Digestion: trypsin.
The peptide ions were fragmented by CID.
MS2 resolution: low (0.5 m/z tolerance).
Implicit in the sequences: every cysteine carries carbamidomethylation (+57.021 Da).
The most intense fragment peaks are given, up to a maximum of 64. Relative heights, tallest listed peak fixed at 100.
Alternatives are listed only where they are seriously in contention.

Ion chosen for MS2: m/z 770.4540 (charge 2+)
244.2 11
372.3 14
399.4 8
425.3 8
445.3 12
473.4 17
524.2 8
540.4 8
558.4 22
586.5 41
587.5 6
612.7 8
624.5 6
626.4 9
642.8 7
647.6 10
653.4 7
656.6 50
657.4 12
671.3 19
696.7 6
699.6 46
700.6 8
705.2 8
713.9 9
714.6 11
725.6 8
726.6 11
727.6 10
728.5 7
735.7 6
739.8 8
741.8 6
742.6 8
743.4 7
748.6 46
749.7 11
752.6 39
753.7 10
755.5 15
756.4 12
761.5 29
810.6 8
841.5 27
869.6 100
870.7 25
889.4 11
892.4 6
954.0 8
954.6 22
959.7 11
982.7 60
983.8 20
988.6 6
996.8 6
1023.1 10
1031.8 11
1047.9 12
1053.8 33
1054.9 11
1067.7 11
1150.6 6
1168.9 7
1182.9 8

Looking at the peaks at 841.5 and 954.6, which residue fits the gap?
The gap equals 113.1 and corresponds to leucine or isoleucine (L/I), which has a residue mass of 113.1.

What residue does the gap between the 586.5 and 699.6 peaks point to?
That is a gap of 113.1, so it matches leucine or isoleucine (L/I) (residue mass 113.1).

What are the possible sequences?
LDEEALVAILTKPK [99%]

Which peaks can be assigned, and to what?
244.2 = y2, 372.3 = y3, 473.4 = y4, 586.5 = y5, 699.6 = y6, 869.6 = y8, 982.7 = y9, 1053.8 = y10, 1182.9 = y11, 656.6 = y12++, 713.9 = y13++, 558.4 = b5, 671.3 = b6, 841.5 = b8, 954.6 = b9, 1067.7 = b10, 1168.9 = b11, 647.6 = y12-H2O++, 540.4 = b5-H2O, 653.4 = b6-H2O, 1150.6 = b11-H2O, 752.6 = y7-H2O or b7-H2O, 761.5 = precursor-H2O++, 587.5 = y5 isotope, 700.6 = y6 isotope, 870.7 = y8 isotope, 983.8 = y9 isotope, 1054.9 = y10 isotope